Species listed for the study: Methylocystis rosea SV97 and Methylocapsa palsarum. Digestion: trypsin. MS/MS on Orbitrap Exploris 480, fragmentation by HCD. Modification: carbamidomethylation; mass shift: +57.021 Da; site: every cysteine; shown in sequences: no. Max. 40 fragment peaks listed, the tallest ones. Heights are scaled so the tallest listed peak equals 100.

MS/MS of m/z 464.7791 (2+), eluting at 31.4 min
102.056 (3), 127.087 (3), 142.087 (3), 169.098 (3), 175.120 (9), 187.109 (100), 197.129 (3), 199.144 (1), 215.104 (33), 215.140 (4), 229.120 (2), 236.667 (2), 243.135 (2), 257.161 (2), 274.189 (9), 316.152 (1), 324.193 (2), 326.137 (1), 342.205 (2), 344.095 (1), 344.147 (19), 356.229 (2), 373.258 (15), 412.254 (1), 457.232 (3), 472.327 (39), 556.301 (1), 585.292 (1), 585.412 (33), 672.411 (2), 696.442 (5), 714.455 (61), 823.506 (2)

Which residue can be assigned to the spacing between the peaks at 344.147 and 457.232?
A difference of 113.085 is observed; it matches leucine or isoleucine (L/I), residue mass 113.084.

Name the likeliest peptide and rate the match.
1. DVELVVVR - 99%

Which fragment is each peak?
E immonium (102.056) | y1 (175.120) | a2 (187.109) | int VV (199.144) | b2 (215.104) | int EL-CO (215.140) | int VE (229.120) | y4^2+ (236.667) | int EL (243.135) | y2-NH3 (257.161) | y2 (274.189) | a3 (316.152) | int VEL-H2O (324.193) | b3-H2O (326.137) | int VEL (342.205) | b3 (344.147) | y3-NH3 (356.229) | y3 (373.258) | b4 (457.232) | y4 (472.327) | b5 (556.301) | y5 (585.412) | y6-H2O (696.442) | y6 (714.455)

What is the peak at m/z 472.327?
For m/z 472.327, the assignment is y4: the last 4 residues (VVVR), charge 1+.

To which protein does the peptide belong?
Probable periplasmic serine endoprotease DegP-like (F7D13_16160, A0ABX6EM27, Methylocystis rosea), residues 351 to 358 (other genes whose proteins hold it: 1).